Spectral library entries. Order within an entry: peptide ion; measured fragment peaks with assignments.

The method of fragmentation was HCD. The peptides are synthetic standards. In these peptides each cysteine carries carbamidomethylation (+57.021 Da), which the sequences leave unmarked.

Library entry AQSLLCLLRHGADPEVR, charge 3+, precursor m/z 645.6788
m/z 129.10 I 9
m/z 173.09 I 8
m/z 183.08 I 10 <b(2)-17>
m/z 199.18 I 6 <internal-LL-28>
m/z 200.10 I 23 <b(2)>
m/z 215.14 I 6
m/z 227.18 I 10 <internal-LL>
m/z 274.19 I 18 <y(2)>
m/z 382.21 I 5 <b(4)-18>
m/z 500.28 I 32 <y(4)>
m/z 518.77 I 7 <y(9)(2+)>
m/z 575.31 I 5 <y(10)(2+)>
m/z 579.31 I 12 <y(15)(3+)>
m/z 596.84 I 5 <b(10)(2+)>
m/z 616.33 I 7
m/z 622.00 I 6 <y(16)(3+)>
m/z 625.34 I 6 <b(11)(2+)>
m/z 631.33 I 5
m/z 631.86 I 5 <y(11)(2+)>
m/z 634.00 I 17
m/z 636.35 I 7
m/z 636.85 I 9
m/z 639.02 I 11
m/z 639.34 I 13
m/z 639.68 I 41 <parent-18(3+)>
m/z 640.01 I 62 <parent-17(3+)>
m/z 711.86 I 26 <y(12)(2+)>
m/z 718.38 I 42 <b(13)(2+)>
m/z 743.36 I 6 <y(7)>
m/z 747.36 I 6
m/z 762.43 I 10
m/z 768.41 I 31 <y(13)(2+)>
m/z 769.39 I 6 <b(7)-17>
m/z 824.95 I 17 <y(14)(2+)>
m/z 831.43 I 24 <b(15)(2+)>
m/z 846.94 I 9
m/z 847.43 I 16
m/z 861.46 I 12
m/z 868.47 I 100 <y(15)(2+)>
m/z 950.47 I 6
Probability: 0.99